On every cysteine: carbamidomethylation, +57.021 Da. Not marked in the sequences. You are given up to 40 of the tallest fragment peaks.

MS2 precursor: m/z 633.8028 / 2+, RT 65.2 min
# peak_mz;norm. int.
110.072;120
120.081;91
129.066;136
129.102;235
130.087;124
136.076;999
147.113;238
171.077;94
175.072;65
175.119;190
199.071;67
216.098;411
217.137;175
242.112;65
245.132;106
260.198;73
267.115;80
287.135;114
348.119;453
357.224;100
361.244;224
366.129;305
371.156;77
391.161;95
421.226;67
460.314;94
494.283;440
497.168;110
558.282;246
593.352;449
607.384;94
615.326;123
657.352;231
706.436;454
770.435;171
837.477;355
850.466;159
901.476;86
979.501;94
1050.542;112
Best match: DSYMLVHVM(+15.99)R 99%
Modifications: oxidation on M9
Calculated monoisotopic mass: 1265.5897 Da
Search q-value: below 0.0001
Precursor neutral mass: 1265.591 Da
Residues whose order the peaks leave open: D1-Y3, V8-M9
What each peak is:
- 136.076: imm Y
- 706.436: y6-CH4SO
- 348.119: b3-H2O
- 593.352: y5-CH4SO
- 494.283: y4-CH4SO
- 837.477: y7-CH4SO
- 366.129: b3
- 558.282: y4
- 657.352: y5
- 175.119: y1
- 770.435: y6
- 110.072: imm H
- 497.168: b4
- 357.224: y3-CH4SO
- 901.476: y7
- 421.226: y3
- 175.072: a2

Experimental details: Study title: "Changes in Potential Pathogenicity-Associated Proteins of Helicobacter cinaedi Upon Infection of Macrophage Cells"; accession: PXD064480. The sample was prepared from Helicobacter cinaedi CCUG 18818 = ATCC BAA-847. Experimental condition: strain: ATCC BAA-847. Protein digestion was performed with trypsin. Measured on Q Exactive HF.